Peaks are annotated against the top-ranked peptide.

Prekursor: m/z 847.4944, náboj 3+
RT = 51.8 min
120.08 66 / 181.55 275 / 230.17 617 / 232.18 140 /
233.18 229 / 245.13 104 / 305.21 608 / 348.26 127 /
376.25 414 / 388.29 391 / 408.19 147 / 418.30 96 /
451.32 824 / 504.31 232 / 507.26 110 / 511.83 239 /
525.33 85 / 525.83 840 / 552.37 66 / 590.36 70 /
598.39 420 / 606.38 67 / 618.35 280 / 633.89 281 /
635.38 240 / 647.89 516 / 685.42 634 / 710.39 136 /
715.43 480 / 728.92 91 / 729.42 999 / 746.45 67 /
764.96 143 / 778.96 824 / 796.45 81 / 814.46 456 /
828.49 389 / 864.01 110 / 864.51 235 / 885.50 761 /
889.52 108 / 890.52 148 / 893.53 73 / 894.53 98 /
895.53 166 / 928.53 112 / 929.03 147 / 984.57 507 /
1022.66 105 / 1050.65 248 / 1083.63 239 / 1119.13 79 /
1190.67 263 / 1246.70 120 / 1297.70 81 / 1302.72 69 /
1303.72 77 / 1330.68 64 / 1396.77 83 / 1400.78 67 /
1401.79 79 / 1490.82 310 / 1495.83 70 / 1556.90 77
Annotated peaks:
ion	m/z
y1+ +K(tmtpro)	451.32
y2+ +F	598.39
y3+ +S	685.42
y4+ +E	814.46
y5+ +A	885.50
y6+ +V	984.57
y7+ +V	1083.63
y8+ +Y	1246.70
y10+ +PF	1490.82
b1+ +(tmtpro)-A	376.25
b2+ +Q	504.31
b3+ +N	618.35
b4+ +K(tmtpro)	1050.65
b4++	525.83
b6++ +PF	647.89
b7++ +Y	729.42
b8+ +V	1556.90
b8++	778.96
b9++ +V	828.49
b10++ +A	864.01
b11++ +E	928.53
y4-H2O+	796.45
a1+	348.26
a3+	590.36
a4+	1022.66
internal PF	245.13
internal PFY	408.19
internal PFYV	507.26
Imm-F	120.08
intact tag	305.21
b11++ isotope	929.03
Rank 1: (tmtpro)-AQNK(tmtpro)PFYVVAESFK(tmtpro) 99%
Elemental formula: C101[13C]21H189N21[15N]6O30
Precursor mass error: -0.3 ppm
Cleavages seen: 12 of 13
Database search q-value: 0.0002
From protein: Translation initiation factor eIF2B subunit alpha (Eif2b1, Q99LC8)
Residues the ladder does not order: P5-F6

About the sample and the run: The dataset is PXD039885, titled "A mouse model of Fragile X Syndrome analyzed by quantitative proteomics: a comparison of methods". Species of origin: Mus musculus. Recorded for this sample: material: cerebellum; tmt mix: wild type and Fmr1 knockout. Protease used: trypsin. Fragmentation by HCD; spectra measured on Orbitrap Eclipse.